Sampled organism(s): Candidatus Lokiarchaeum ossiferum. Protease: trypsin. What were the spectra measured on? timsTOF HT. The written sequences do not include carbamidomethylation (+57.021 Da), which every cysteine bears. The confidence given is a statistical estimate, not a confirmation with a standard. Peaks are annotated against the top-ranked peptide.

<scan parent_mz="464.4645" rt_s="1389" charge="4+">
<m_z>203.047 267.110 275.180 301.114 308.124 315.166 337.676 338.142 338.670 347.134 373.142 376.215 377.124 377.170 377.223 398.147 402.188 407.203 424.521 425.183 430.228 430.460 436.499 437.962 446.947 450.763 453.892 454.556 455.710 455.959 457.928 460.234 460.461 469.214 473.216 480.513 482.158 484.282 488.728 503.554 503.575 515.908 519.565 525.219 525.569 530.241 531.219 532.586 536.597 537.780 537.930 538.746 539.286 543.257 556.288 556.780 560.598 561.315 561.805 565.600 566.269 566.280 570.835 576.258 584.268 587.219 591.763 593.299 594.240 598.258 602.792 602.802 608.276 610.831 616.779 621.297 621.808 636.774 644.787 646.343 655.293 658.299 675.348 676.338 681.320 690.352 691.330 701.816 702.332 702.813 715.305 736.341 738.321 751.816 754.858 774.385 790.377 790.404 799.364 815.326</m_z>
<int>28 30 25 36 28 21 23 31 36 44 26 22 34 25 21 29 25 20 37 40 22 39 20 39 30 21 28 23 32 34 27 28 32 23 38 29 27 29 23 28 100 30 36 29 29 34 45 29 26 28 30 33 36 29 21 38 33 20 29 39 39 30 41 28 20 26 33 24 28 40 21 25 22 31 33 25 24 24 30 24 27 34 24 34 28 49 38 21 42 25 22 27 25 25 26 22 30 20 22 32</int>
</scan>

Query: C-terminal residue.
K (lysine).

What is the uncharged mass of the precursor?
1853.829 Da, where the mass equals 4 times (m/z − 1.00728).

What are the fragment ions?
308.12: b5^2; 338.67: y5^2; 347.13: b3; 376.22: y3; 455.71: y7-17^2; 503.58: y12^3; 536.60: y13^3; 539.29: y4; 556.29: y9^2; 565.60: y14^3; 676.34: y5; 754.86: y12^2; 790.38: y6; 815.33: b7

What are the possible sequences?
CSVMHEALHNHYTQK [98%]